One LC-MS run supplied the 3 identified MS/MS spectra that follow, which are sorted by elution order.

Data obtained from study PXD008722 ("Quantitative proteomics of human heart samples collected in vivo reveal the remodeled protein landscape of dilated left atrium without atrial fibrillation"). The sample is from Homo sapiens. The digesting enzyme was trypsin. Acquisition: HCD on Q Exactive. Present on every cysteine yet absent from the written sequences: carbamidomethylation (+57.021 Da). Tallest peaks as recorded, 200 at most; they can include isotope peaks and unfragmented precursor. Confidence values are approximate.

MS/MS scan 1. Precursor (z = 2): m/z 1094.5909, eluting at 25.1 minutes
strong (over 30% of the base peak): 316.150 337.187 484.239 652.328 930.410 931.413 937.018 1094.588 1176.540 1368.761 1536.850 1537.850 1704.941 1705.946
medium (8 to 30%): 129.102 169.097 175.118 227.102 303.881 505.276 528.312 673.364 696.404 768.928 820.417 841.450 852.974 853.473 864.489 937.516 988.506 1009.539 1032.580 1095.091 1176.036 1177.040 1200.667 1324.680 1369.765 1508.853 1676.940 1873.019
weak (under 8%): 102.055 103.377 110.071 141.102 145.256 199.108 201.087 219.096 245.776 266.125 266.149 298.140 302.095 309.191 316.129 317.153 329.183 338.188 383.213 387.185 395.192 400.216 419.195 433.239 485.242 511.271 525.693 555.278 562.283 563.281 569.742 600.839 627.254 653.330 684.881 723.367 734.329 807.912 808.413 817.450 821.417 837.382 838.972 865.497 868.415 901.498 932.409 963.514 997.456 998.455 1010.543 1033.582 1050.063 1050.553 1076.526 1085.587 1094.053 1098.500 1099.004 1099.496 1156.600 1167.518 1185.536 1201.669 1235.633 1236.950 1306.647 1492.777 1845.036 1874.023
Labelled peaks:
219.096	y2
316.150	y3
387.185	y4
484.239	y5
555.278	y6
652.328	y7
723.367	y8
820.417	y9
988.506	y11
1156.600	y13
1324.680	y15
1492.777	y17
329.183	b3
400.216	b4
528.312	b5
696.404	b7
864.489	b9
1032.580	b11
1200.667	b13
600.839	b13^2+
1368.761	b15
684.881	b15^2+
1536.850	b17
768.928	b17^2+
817.450	b18^2+
1704.941	b19
852.974	b19^2+
901.498	b20^2+
1873.019	b21
937.018	b21^2+
1050.063	b23^2+
201.087	y2-H2O
298.140	y3-H2O
1508.853	a17
1676.940	a19
1845.036	a21
1085.587	parent-H2O^2+
1094.588	parent^2+
141.102	internal PA-CO
169.097	internal PA
199.108	internal PE-CO
227.102	internal PE
266.149	internal PAP
337.187	internal PAPA
395.192	internal PAPE
505.276	internal PAPAPA
563.281	internal PAPAPE
102.055	imm. E
317.153	y3 13C
338.188	internal PAPA 13C
485.242	y5 13C
653.330	y7 13C
821.417	y9 13C
853.473	b19^2+ 13C
865.497	b9 13C
937.516	b21^2+ 13C
1033.582	b11 13C
1095.091	parent^2+ 13C
1201.669	b13 13C
1369.765	b15 13C
1537.850	b17 13C
1705.946	b19 13C
1874.023	b21 13C
Putative IDs:
- KEAAKPAPAPAPAPAPAPAPAPEA, firm
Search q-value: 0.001

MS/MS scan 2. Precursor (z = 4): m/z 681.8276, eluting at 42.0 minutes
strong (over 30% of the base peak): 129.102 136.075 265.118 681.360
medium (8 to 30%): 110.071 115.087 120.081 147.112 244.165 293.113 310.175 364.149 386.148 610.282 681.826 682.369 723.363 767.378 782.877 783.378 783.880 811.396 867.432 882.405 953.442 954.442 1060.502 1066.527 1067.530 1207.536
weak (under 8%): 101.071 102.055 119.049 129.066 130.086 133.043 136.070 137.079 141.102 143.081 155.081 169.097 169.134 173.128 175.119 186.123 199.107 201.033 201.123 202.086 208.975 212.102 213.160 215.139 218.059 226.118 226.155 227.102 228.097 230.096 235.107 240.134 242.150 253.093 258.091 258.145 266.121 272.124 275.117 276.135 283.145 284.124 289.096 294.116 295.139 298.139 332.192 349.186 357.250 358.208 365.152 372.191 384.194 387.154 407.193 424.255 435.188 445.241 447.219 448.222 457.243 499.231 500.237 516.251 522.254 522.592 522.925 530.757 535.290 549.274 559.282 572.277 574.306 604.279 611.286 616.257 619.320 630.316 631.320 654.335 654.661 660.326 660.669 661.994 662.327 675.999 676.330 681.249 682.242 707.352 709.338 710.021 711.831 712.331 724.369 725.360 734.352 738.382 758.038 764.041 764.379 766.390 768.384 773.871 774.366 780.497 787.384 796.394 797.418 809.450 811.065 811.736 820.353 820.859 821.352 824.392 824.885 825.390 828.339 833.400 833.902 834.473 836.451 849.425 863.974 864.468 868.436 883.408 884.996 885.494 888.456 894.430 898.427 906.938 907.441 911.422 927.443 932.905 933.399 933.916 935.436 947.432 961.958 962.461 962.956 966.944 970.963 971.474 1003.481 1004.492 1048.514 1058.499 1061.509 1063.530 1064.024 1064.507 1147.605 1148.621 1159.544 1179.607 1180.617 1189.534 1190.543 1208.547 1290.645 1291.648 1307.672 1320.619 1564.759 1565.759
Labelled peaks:
147.112	y1
358.208	y3
445.241	y4
559.282	y5
630.316	y6
767.378	y7
384.194	y7^2+
882.405	y8
953.442	y9
1066.527	y10
1179.607	y11
1307.672	y12
654.335	y12^2+
734.352	y13^2+
1564.759	y14
782.877	y14^2+
522.254	y14^3+
833.400	y15^2+
906.938	y16^2+
970.963	y17^2+
1063.530	y19^2+
787.384	y21^3+
811.065	y22^3+
293.113	b2
364.149	b3
435.188	b4
911.422	b8
1058.499	b9
1159.544	b10
129.102	y1-H2O
130.086	y1-NH3
935.436	y9-H2O
1048.514	y10-H2O
1290.645	y12-NH3
773.871	y14-H2O^2+
774.366	y14-NH3^2+
824.392	y15-H2O^2+
824.885	y15-NH3^2+
898.427	y16-NH3^2+
961.958	y17-H2O^2+
962.461	y17-NH3^2+
265.118	a2
407.193	a4
115.087	internal AA-CO
143.081	internal AA
186.123	internal GK
199.107	internal TP
212.102	internal PN
230.096	internal PC-CO
235.107	internal AY
242.150	internal QL
253.093	internal DH
258.091	internal PC
272.124	internal EAA
276.135	internal QF
289.096	internal CQ
349.186	internal YGK
386.148	internal PCQ
499.231	internal PCQL
101.071	imm. Q
102.055	imm. E
110.071	imm. H
120.081	imm. F
133.043	imm. C(cam)
136.075	imm. Y
137.079	imm. Y 13C
266.121	a2 13C
294.116	b2 13C
365.152	b3 13C
387.154	internal PCQ 13C
500.237	internal PCQL 13C
522.592	y14^3+ 13C
522.925	y14^3+ 13C2
631.320	y6 13C
768.384	y7 13C
783.378	y14^2+ 13C
783.880	y14^2+ 13C2
811.396	y22^3+ 13C
811.736	y22^3+ 13C2
825.390	y15-NH3^2+ 13C
833.902	y15^2+ 13C
883.408	y8 13C
907.441	y16^2+ 13C
954.442	y9 13C
962.956	y17-NH3^2+ 13C
1064.024	y19^2+ 13C
1067.530	y10 13C
1180.617	y11 13C
1291.648	y12-NH3 13C
1565.759	y14 13C
Putative IDs:
- YEAAYGKQFTPCQLLADHANSPNK with an M+1 precursor, good
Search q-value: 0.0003

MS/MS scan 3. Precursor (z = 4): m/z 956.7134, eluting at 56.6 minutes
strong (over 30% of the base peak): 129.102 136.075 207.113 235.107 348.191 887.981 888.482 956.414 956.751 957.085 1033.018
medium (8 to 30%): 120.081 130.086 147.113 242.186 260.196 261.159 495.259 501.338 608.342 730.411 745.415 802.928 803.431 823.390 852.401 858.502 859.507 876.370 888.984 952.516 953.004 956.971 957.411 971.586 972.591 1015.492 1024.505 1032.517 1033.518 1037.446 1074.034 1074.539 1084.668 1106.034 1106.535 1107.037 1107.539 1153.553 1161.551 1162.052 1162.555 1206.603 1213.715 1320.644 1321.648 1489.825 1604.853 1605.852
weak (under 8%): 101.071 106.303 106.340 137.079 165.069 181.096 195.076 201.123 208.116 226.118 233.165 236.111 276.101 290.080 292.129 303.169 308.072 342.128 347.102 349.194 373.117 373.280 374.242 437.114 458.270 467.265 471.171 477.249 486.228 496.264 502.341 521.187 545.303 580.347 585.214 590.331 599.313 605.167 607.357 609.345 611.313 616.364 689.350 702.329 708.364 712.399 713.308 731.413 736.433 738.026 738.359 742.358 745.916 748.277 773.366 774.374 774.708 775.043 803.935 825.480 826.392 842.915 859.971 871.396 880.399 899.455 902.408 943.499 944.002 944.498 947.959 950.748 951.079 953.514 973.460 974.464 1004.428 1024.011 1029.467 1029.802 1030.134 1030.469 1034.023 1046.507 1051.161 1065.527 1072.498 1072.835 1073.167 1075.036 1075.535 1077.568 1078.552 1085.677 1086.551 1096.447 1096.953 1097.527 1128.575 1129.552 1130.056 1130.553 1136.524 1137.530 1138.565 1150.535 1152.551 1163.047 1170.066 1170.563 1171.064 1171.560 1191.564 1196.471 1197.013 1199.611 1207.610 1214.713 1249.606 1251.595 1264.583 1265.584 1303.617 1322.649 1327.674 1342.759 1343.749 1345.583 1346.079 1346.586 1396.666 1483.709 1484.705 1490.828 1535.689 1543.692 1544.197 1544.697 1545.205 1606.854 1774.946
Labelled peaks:
147.113	y1
260.196	y2
373.280	y3
501.338	y5
616.364	y6
730.411	y7
858.502	y8
971.586	y9
1084.668	y10
1213.715	y11
607.357	y11^2+
1342.759	y12
1489.825	y13
745.415	y13^2+
1604.853	y14
802.928	y14^2+
1774.946	y16
887.981	y16^2+
1032.517	y18^2+
1106.034	y19^2+
1170.066	y20^2+
1251.595	y21^2+
1543.692	y26^2+
1029.467	y26^3+
235.107	b2
348.191	b3
495.259	b4
608.342	b5
736.433	b6
1077.568	b9
1206.603	b10
1320.644	b11
1483.709	b12
742.358	b12^2+
129.102	y1-H2O
130.086	y1-NH3
242.186	y2-H2O
712.399	y7-H2O
943.499	y17-H2O^2+
1024.011	y18-NH3^2+
1074.034	y19-CH4SO^2+
1097.527	y19-NH3^2+
1161.551	y20-NH3^2+
477.249	b4-H2O
590.331	b5-H2O
1303.617	b11-NH3
871.396	b14-NH3^2+
207.113	a2
467.265	a4
580.347	a5
233.165	internal FI-CO
261.159	internal FI
276.101	internal QM[Oxidation]
290.080	internal CE
292.129	internal YQ
308.072	internal M[Oxidation]C
342.128	internal PED
347.102	internal CEG
374.242	internal IFL
437.114	internal M[Oxidation]CE
471.171	internal PEDE
502.341	internal IFLK
521.187	internal DFEE
585.214	internal PEDEN
748.277	internal PEDENY
101.071	imm. Q
120.081	imm. F
136.075	imm. Y
137.079	imm. Y 13C
208.116	a2 13C
236.111	b2 13C
349.194	b3 13C
496.264	b4 13C
609.345	b5 13C
731.413	y7 13C
745.916	y13^2+ 13C
803.431	y14^2+ 13C
803.935	y14^2+ 13C2
859.507	y8 13C
888.482	y16^2+ 13C
888.984	y16^2+ 13C2
944.002	y17-H2O^2+ 13C
944.498	y17-H2O^2+ 13C2
972.591	y9 13C
1024.505	y18-NH3^2+ 13C
1029.802	y26^3+ 13C
1030.134	y26^3+ 13C2
1030.469	y26^3+ 13C3
1033.018	y18^2+ 13C
1033.518	y18^2+ 13C2
1034.023	y18^2+ 13C3
1074.539	y19-CH4SO^2+ 13C
1075.036	y19-CH4SO^2+ 13C2
1075.535	y19-CH4SO^2+ 13C3
1085.677	y10 13C
1106.535	y19^2+ 13C
1107.037	y19^2+ 13C2
1107.539	y19^2+ 13C3
1162.052	y20-NH3^2+ 13C
1162.555	y20-NH3^2+ 13C2
1163.047	y20-NH3^2+ 13C3
1170.563	y20^2+ 13C
1171.064	y20^2+ 13C2
1171.560	y20^2+ 13C3
1207.610	b10 13C
1214.713	y11 13C
1321.648	b11 13C
1322.649	b11 13C2
1484.705	b12 13C
1490.828	y13 13C
1544.197	y26^2+ 13C
1544.697	y26^2+ 13C2
1545.205	y26^2+ 13C3
1605.852	y14 13C
1606.854	y14 13C2
Putative IDs:
- SFIFLKPEDENYQM[Oxidation]CEGIDFEEIIKNDGALLK with an M+2 precursor, firm
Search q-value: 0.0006